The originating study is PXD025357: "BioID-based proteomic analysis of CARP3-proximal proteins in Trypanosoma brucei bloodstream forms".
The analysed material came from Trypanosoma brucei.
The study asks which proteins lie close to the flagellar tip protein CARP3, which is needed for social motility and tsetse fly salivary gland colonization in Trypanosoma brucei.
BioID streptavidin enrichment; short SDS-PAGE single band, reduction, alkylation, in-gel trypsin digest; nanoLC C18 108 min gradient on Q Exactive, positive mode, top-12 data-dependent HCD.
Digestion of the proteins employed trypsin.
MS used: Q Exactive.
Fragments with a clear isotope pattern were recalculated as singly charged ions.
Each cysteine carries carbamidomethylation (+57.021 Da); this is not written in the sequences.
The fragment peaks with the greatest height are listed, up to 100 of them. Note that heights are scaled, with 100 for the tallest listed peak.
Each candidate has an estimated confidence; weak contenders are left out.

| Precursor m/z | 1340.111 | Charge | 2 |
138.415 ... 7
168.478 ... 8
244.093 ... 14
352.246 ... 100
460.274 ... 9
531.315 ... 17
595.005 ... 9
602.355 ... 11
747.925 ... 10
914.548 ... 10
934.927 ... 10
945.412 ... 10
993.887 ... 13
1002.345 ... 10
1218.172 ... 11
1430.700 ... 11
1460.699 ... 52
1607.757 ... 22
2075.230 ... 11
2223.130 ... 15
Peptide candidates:
1. AAAGDDDDIDLFGEATEEELAALEAK, 0.60
Precursor neutral mass: 2678.207 Da
Identified fragments: 460.27 y4, 531.32 y5, 602.36 y6, 1460.70 y14, 1607.76 y15, 244.09 internal-AGD